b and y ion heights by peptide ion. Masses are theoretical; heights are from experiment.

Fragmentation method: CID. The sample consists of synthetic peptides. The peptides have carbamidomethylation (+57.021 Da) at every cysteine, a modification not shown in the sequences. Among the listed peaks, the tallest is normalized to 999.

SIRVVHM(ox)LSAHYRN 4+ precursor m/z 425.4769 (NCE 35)
295.146	250	y4²⁺
346.714	999	b6²⁺
357.224	83	b3
374.180	166	y6²⁺
382.182	333	y9³⁺
416.561	833	b11³⁺
430.722	166	y7²⁺
452.225	749	y3
456.293	166	b4
476.773	166	b8²⁺
500.261	416	y12³⁺
504.240	833	y8²⁺
520.289	166	b9²⁺
555.361	583	b5
572.769	333	y9²⁺
589.284	166	y4

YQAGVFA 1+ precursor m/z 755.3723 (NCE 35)
237.123	50	y2
292.129	190	b2
363.166	140	b3
420.188	50	b4
464.250	270	y5
519.256	999	b5
592.309	10	y6
666.325	719	b6

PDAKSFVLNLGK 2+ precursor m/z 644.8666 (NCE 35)
204.134	40	y2
213.087	90	b2
284.124	120	b3
317.218	60	y3
323.663	10	b6²⁺
373.198	50	b7²⁺
395.745	40	y7²⁺
412.219	130	b4
431.261	130	y4
439.261	30	y8²⁺
486.761	100	b9²⁺
499.251	120	b5
503.308	110	y9²⁺
538.827	999	y10²⁺
543.303	110	b10²⁺
544.345	270	y5
571.814	180	b11²⁺
596.340	310	y11²⁺
745.388	230	b7
790.482	270	y7
858.472	190	b8
877.514	689	y8
972.515	70	b9
1005.609	110	y9
1076.646	130	y10
1085.599	90	b10
1142.620	110	b11
1191.673	20	y11

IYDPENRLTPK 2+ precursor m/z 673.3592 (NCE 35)
244.166	170	y2
277.155	40	b2
345.213	30	y3
364.724	30	y6²⁺
392.182	110	b3
429.246	20	y7²⁺
477.772	999	y8²⁺
489.234	30	b4
501.256	20	b8²⁺
535.285	180	y9²⁺
551.780	40	b9²⁺
600.306	60	b10²⁺
614.398	40	y5
616.817	210	y10²⁺
618.277	50	b5
728.441	50	y6
732.320	10	b6
857.484	20	y7
888.421	20	b7
954.537	230	y8
1001.505	30	b8
1069.564	90	y9
1102.553	330	b9
1199.605	30	b10

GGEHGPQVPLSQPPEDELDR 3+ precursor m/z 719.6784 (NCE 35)
403.230	10	y3
430.206	30	b9²⁺
437.201	30	y7²⁺
438.173	10	b5
485.727	999	y8²⁺
486.749	110	b10²⁺
530.265	80	b11²⁺
532.273	20	y4
535.226	20	b6
549.757	20	y9²⁺
593.273	40	y10²⁺
594.294	440	b12²⁺
642.820	140	b13²⁺
647.299	30	y5
649.815	10	y11²⁺
663.284	20	b7
691.347	40	b14²⁺
698.341	370	y12²⁺
747.875	30	y13²⁺
762.353	330	b8
776.342	10	y6
813.381	10	b16²⁺
859.406	10	b9
873.395	120	y7
934.445	20	b18²⁺
970.448	749	y8
972.490	140	b10
991.958	30	b19²⁺
1059.522	30	b11
1098.506	20	y9
1185.538	20	y10
1187.580	290	b12

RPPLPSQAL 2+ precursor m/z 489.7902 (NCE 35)
203.139	60	y2
254.161	30	b2
388.724	50	b7²⁺
424.243	999	b8²⁺
464.298	300	b4
515.282	250	y5
648.383	20	b6
725.419	30	y7
776.441	130	b7
847.478	110	b8

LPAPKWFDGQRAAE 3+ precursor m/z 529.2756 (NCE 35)
211.144	51	b2
219.098	26	y2
282.181	51	b3
373.675	26	y7²⁺
420.742	26	b7²⁺
446.236	51	y4
447.209	26	y8²⁺
478.255	154	b8²⁺
507.329	77	b5
570.795	26	b10²⁺
574.294	26	y5
604.296	51	y10²⁺
631.316	154	y6
648.846	26	b11²⁺
652.823	615	y11²⁺
684.365	282	b12²⁺
688.341	999	y12²⁺
719.883	282	b13²⁺
736.868	973	y13²⁺
746.343	77	y7

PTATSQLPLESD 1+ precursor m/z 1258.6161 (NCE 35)
371.193	20	b4
458.225	20	b5
463.203	40	y4
560.256	350	y5
586.283	150	b6
673.340	260	y6
699.367	999	b7
796.420	80	b8
801.399	30	y7
888.431	130	y8
909.504	210	b9
989.479	60	y9
1038.547	919	b10
1060.516	40	y10
1125.579	669	b11
1161.563	20	y11

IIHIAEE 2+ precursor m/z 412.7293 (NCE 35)
148.060	440	y1
227.175	30	b2
277.103	90	y2
299.645	30	y5²⁺
339.203	190	b6²⁺
348.140	70	y3
364.234	120	b3
461.224	40	y4
477.318	120	b4
548.355	300	b5
598.283	100	y5
677.398	999	b6
711.367	30	y6

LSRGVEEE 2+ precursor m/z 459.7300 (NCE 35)
148.060	380	y1
201.123	60	b2
277.103	200	y2
321.682	20	b6²⁺
357.224	100	b3
386.203	400	b7²⁺
403.188	360	y7²⁺
406.146	140	y3
414.246	70	b4
505.214	20	y4
513.314	460	b5
562.235	60	y5
642.357	909	b6
718.337	110	y6
771.400	999	b7
805.369	60	y7

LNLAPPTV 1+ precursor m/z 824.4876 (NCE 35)
316.187	40	y3
412.255	10	b4
413.239	999	y4
484.277	30	y5
509.308	20	b5
707.409	60	b7

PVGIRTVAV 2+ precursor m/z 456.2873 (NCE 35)
189.123	60	y2
197.128	190	b2
254.150	40	b3
312.695	30	b6²⁺
362.229	150	b7²⁺
367.234	30	b4
389.239	30	y4
397.748	450	b8²⁺
523.335	30	b5
545.341	90	y5
624.383	20	b6
658.425	30	y6
715.446	999	y7
723.451	150	b7
794.488	130	b8
814.515	100	y8

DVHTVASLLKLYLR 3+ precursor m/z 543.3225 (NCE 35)
175.119	53	y1
215.103	26	b2
288.203	53	y2
346.726	79	y5²⁺
352.162	158	b3
403.268	105	y6²⁺
451.266	316	y3
453.209	131	b4
459.810	53	y7²⁺
503.326	105	y8²⁺
564.350	999	y4
588.379	368	y10²⁺
589.351	105	b11²⁺
623.315	53	b6
638.903	868	y11²⁺
692.445	421	y5
707.432	710	y12²⁺
710.347	53	b7
727.424	26	b13²⁺
756.967	26	y13²⁺
805.529	263	y6
823.431	53	b8
918.614	105	y7
936.515	105	b9

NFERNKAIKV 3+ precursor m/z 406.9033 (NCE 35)
118.086	21	y1
215.655	11	y4²⁺
246.181	84	y2
262.119	95	b2
279.702	21	y5²⁺
331.156	21	b5²⁺
336.724	21	y6²⁺
359.265	126	y3
391.161	53	b3
395.204	715	b6²⁺
414.774	242	y7²⁺
430.302	294	y4
479.296	704	y8²⁺
487.264	63	b8²⁺
547.262	21	b4
551.312	999	b9²⁺
552.830	536	y9²⁺
558.397	189	y5
661.305	53	b5
789.400	11	b6
860.437	11	b7
973.521	42	b8